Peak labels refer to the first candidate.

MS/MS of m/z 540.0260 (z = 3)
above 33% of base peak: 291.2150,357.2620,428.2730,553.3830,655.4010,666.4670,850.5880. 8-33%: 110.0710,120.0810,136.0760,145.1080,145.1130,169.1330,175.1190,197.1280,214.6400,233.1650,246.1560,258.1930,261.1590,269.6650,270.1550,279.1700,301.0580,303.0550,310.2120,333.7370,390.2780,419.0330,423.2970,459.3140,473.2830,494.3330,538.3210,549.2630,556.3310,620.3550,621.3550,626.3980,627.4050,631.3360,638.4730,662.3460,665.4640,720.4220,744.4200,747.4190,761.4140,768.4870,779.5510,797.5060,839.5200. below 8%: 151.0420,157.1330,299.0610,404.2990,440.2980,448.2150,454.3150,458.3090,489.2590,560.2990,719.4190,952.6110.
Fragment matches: Imm-H at 110.0710; tag ion at 145.1080; int VP-CO at 169.1330; int VP at 197.1280; y(2) 2+ at 214.6400; b(1) at 258.1930; y(3)-NH3 2+ at 270.1550; y(1) at 291.2150; int PVL at 310.2120; b(2) at 357.2620; int PVLL at 423.2970; y(2) at 428.2730; b(3) at 454.3150; int PVLLA at 494.3330; y(3)-H2O at 538.3210; b(4) at 553.3830; y(3) at 556.3310; a(5) at 638.4730; y(4) at 655.4010; b(5) at 666.4670; y(5) at 768.4870; b(6) at 779.5510; y(6) at 839.5200; b(7) at 850.5880; y(7) at 952.6110
Putative IDs:
  [iTRAQ4plex]-LVPVLLAIVQHK[iTRAQ4plex] (prob. 99%)
Calculated monoisotopic mass: 1617.0585 Da
Precursor mass error: -1.4 ppm
Share of listed intensity explained: 59%
Cleavages seen: 11 of 11
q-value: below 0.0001
Protein match: HEAT repeat-containing protein 1 (Heatr1, G3X9B1)
Residues: 1643-1654
Observed mass: 1617.056 Da
Order not shown by the fragments: none

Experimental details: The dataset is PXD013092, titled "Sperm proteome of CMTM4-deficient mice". The specimen is from Mus musculus. Conditions of this sample: material: sperm; itraq mix: Cmtm4 knockout and wild type. Digested with trypsin. These spectra were measured on Q Exactive.